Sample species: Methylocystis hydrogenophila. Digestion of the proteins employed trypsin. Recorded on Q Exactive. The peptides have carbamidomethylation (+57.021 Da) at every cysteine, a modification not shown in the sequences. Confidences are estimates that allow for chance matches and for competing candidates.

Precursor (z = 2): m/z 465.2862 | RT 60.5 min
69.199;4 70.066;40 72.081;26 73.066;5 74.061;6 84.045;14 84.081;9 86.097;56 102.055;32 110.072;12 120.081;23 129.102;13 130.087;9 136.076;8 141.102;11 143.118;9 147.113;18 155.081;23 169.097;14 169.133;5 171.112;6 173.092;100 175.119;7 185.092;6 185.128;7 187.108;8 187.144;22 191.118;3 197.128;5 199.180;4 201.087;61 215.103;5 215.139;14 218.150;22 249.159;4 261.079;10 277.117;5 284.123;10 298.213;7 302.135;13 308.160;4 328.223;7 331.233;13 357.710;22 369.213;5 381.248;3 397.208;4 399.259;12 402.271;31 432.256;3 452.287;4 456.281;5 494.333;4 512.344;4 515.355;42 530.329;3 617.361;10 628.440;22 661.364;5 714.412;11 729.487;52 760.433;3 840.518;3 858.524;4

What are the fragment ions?
y1+ (147.113) | y2+ (218.150) | y3+ (331.233) | y4+ (402.271) | y5+ (515.355) | y6+ (628.440) | y7+ (729.487) | y8+ (858.524) | b2+ (201.087) | b3+ (302.135) | y1-H2O+ (129.102) | y1-NH3+ (130.087) | y8-H2O+ (840.518) | b3-H2O+ (284.123) | b4-H2O+ (397.208) | a2+ (173.092) | prec-H2O++ (456.281) | internal IA (185.128) | internal TL-CO (187.144) | internal TL-H2O (197.128) | internal TL (215.139) | internal LIA (298.213) | internal TLI (328.223) | internal TLIA (399.259) | Imm-T (74.061) | Imm-E-H2O (84.045) | Imm-K-NH3 (84.081) | Imm-L/I (86.097) | Imm-E (102.055)

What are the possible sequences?
AETLIALAK
Confidence: confident, 99%

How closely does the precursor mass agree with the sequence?
The computed m/z is 465.2869; the error is therefore -1.6 ppm.